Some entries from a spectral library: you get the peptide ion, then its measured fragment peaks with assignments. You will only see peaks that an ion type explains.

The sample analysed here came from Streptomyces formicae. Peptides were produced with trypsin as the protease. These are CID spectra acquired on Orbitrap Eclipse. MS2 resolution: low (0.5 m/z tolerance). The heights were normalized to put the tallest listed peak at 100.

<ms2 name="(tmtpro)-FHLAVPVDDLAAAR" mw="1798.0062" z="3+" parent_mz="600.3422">
<x>295.18 351.74 387.25 436.78 452.35 464.28 501.39 513.82 534.77 589.37 590.36 616.32 731.39 732.44 773.50 830.44 872.53 873.50 927.48 928.47 1026.51 1027.52 1097.58 1098.65</x>
<relInt>11 20 90 94 4 49 3 6 3 12 3 2 7 2 5 4 26 8 100 33 7 4 5 2</relInt>
<annotation>"b2^2+" "b3^2+" "b4^2+" "b5^2+" "b1" "y9^2+" "y5" "y10^2+" "b7^2+" "b2" "b2 M+1" "y6" "y7" "y7 M+1" "b4" "y8" "b5" "b5 M+1" "y9" "y9 M+1" "y10" "y10 M+1" "y11" "y11 M+1"</annotation>
</ms2>
Conf.: high

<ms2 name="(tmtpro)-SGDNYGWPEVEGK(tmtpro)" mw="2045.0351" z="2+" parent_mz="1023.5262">
<x>451.25 508.32 564.23 637.38 678.25 736.42 813.42 841.42 865.52 898.46 944.47 962.52 963.46 1056.44 1067.41 1084.45 1148.66 1205.66 1206.65 1310.61 1368.70 1409.67 1465.76 1482.76 1483.67 1538.73 1539.70 1595.73</x>
<relInt>4 14 20 12 5 12 4 13 2 18 4 100 14 24 2 77 9 22 3 13 7 14 2 31 4 16 4 4</relInt>
<annotation>"y1" "y2" "b3" "y3" "b4" "y4" "a5" "b5" "y5" "b6" "y6-H2O" "y6" "y6 M+1" "a7" "b7-NH3" "b7" "y7" "y8" "y8 M+1" "b9" "y9" "b10" "y10-NH3" "y10" "y10 M+1" "b11" "b11 M+1" "b12"</annotation>
</ms2>
Conf.: high

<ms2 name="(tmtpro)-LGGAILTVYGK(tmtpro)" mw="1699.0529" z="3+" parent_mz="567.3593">
<x>451.33 456.76 465.85 506.37 508.34 515.37 549.37 596.87 625.35 671.41 672.41 716.47 770.37</x>
<relInt>17 10 8 100 38 37 28 33 15 64 12 4 2</relInt>
<annotation>"y1" "b7-H2O^2+" "b7^2+" "b8-H2O^2+" "y2" "b8^2+" "y7^2+" "b9^2+" "b10^2+" "y3" "y3 M+1" "b5" "y4"</annotation>
</ms2>
Conf.: high

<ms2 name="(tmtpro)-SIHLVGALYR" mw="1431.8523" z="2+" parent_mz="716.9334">
<x>392.21 427.84 451.31 505.34 548.32 579.33 614.32 642.37 661.35 678.40 679.26 707.97 755.40 854.48 928.52 982.54 1041.58 1258.79 1259.68</x>
<relInt>38 18 25 46 24 47 19 46 19 52 19 100 43 58 73 28 61 54 21</relInt>
<annotation>"b1" "b5^2+" "y3" "b2" "b8^2+" "y5" "a3" "b3" "y6-NH3" "y6" "y6 M+1" "precursor-H2O^2+" "b4" "b5" "y8" "b7" "y9" "b9" "b9 M+1"</annotation>
</ms2>
Conf.: high